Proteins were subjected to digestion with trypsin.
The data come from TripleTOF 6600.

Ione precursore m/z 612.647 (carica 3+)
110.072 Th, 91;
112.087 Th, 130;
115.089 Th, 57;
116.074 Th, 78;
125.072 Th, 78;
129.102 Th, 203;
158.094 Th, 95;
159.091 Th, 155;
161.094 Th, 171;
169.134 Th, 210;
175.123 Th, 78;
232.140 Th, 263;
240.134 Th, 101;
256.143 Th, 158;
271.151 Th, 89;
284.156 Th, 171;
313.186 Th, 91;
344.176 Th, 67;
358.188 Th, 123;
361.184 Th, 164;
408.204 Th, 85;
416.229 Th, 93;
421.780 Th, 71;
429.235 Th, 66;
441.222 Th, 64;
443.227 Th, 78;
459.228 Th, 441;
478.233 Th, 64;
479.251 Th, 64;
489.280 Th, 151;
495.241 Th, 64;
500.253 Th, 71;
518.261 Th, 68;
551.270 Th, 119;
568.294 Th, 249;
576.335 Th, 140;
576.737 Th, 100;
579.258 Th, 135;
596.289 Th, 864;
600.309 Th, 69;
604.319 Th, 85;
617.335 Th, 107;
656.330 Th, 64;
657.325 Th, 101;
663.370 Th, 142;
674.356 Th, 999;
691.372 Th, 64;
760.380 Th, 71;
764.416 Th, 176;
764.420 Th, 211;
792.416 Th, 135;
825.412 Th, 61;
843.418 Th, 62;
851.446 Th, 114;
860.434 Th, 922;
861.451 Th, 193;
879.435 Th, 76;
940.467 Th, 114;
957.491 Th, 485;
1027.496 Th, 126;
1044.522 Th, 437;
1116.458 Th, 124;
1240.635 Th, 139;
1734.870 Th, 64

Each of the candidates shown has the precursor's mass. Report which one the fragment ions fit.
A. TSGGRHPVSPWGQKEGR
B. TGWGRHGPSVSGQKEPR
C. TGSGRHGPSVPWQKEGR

Choose A, TSGGRHPVSPWGQKEGR. b and y ions matched to peaks: 15 for A, 2 for B and 8 for C.

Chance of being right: 0.99
Fragment annotation:
immonium H: 110.07
immonium R-NH3: 112.09
y1-NH3+: 158.09
immonium W: 159.09
a2+: 161.09
y2+: 232.14
int(GGR): 271.15
y3+: 361.18
b5-H2O+: 441.22
int(GQKE): 443.23
b5+: 459.23
y8++: 479.25
y4+: 489.28
a6+: 568.29
b6-NH3+: 579.26
b6+: 596.29
y5-NH3+: 600.31
y5+: 617.34
y6-NH3+: 657.33
y6+: 674.36
a8+: 764.42
b8+: 792.42
y7-NH3+: 843.42
a9+: 851.45
y7+: 860.43
b9+: 879.44
y8-NH3+: 940.47
y8+: 957.49
y9-NH3+: 1027.50
y9+: 1044.52
y11+: 1240.64
y16+: 1734.87